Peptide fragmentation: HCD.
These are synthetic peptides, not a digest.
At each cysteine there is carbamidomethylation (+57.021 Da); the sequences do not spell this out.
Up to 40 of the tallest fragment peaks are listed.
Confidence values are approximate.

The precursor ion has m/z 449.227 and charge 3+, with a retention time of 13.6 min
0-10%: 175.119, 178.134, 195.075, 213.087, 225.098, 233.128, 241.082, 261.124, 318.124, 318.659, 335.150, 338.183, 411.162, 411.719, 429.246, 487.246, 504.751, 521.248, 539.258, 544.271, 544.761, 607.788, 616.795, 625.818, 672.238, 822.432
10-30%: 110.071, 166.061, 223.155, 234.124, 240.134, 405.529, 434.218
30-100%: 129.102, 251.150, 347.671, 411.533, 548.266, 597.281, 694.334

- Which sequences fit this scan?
  * IHSGEKPYVCR, near certain

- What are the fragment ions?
  y1 (175.119), y2 (335.150), y3 (434.218), y4 (597.281), y5 (694.334), y5^2 (347.671), y6 (822.432), y6^2 (411.719), y8^2 (504.751), y9^2 (548.266), y10^2 (616.795), y10^3 (411.533), b2 (251.150), b3 (338.183), y2-NH3 (318.124), y9-H2O^2 (539.258), y10-H2O^2 (607.788), a2 (223.155), int. HS (225.098), int. PY-CO (233.128), int. PY (261.124), int. HSGE (411.162), Imm-H (110.071)